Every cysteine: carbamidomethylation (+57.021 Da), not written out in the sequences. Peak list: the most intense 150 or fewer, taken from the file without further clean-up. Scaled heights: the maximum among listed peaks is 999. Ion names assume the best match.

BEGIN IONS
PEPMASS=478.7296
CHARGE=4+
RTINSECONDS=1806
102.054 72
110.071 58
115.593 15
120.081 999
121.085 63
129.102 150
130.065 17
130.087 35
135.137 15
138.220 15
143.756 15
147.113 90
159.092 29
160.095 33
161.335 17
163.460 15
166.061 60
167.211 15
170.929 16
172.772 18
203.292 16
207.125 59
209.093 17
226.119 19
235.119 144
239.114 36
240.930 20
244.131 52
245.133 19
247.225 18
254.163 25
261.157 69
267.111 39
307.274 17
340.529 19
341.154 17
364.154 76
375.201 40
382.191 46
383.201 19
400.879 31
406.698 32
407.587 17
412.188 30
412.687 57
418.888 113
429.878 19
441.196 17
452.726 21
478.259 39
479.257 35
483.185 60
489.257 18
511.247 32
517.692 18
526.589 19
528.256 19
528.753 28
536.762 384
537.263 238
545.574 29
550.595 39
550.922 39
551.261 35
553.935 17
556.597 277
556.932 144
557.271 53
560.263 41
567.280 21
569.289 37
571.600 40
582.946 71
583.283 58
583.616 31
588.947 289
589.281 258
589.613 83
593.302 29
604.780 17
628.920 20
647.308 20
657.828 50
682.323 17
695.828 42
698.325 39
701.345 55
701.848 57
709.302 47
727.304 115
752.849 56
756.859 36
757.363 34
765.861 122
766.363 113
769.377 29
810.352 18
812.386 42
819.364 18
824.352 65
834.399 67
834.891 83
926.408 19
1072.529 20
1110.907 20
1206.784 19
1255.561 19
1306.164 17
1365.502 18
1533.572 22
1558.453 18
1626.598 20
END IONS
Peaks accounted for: 147.113 [y1], 261.157 [y2], 375.201 [y3], 819.364 [y6], 1072.529 [y8], 536.762 [y8^2], 593.302 [y9^2], 657.828 [y10^2], 701.345 [y11^2], 765.861 [y12^2], 834.399 [y13^2], 556.597 [y13^3], 588.947 [y14^3], 382.191 [b3], 727.304 [b6], 364.154 [b6^2], 129.102 [y1-18], 130.087 [y1-17], 244.131 [y2-17], 528.256 [y8-17^2], 756.859 [y12-18^2], 709.302 [b6-18], 695.828 [b11-18^2], 207.125 [internal-PH-28], 235.119 [internal-PH], 239.114 [internal-HE-28], 254.163 [internal-PR], 267.111 [internal-HE], 383.201 [internal-PRE], 483.185 [internal-HESE], 698.325 [internal-PREWE], 102.054 [immonium E], 110.071 [immonium H], 120.081 [immonium F], 159.092 [immonium W], 121.085 [immonium F M+1], 245.133 [y2-17 M+1], 537.263 [y8^2 M+1], 556.932 [y13^3 M+1], 557.271 [y13^3 M+2], 589.281 [y14^3 M+1], 589.613 [y14^3 M+2], 701.848 [y11^2 M+1], 757.363 [y12-18^2 M+1], 766.363 [y12^2 M+1]
Peptide call: FPHESELPREWENNK (confidence 99%)
Elemental formula: C85H122N24O27; Error: -1.0 ppm; Matched intensity: 71%; Protein: Adipocyte enhancer-binding protein 1 (AEBP1, Q8IUX7); Location: 880-894; Order not shown by the fragments: P8-R9, E10-E12

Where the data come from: Species sampled: Homo sapiens. Protease for the digest: trypsin. Fragmentation by HCD.